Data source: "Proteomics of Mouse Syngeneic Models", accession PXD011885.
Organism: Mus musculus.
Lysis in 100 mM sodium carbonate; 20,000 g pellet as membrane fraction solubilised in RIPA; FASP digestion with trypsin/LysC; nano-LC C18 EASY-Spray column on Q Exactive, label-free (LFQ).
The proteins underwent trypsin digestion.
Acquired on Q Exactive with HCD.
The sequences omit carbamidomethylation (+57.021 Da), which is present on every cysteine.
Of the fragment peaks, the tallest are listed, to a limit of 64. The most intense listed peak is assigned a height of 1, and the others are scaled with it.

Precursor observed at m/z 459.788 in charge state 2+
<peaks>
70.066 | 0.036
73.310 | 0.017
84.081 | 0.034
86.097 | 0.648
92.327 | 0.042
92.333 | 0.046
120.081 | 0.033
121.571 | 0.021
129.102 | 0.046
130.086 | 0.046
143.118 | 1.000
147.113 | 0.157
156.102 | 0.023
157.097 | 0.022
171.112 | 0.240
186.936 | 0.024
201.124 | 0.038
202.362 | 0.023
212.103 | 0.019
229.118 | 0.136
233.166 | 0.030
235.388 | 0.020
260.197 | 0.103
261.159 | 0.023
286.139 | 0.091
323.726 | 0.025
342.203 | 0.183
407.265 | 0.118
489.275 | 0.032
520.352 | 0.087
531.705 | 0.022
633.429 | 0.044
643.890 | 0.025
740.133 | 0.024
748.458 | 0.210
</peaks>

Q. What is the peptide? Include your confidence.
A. GLDLLFLK
Assignment confidence: confident, 99%

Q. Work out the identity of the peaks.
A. {"84.081": "immonium K-NH3", "86.097": "immonium L/I", "120.081": "immonium F", "129.102": "y1-H2O", "130.086": "y1-NH3", "143.118": "a2", "147.113": "y1", "171.112": "b2", "201.124": "int. LD-CO", "229.118": "int. LD", "233.166": "int. LF-CO", "260.197": "y2", "261.159": "int. LF", "286.139": "b3", "342.203": "int. LDL", "407.265": "y3", "520.352": "y4", "633.429": "y5", "748.458": "y6"}

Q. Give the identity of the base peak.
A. m/z 143.118 represents a2, namely the first 2 residues (GL), charge 1+, minus CO.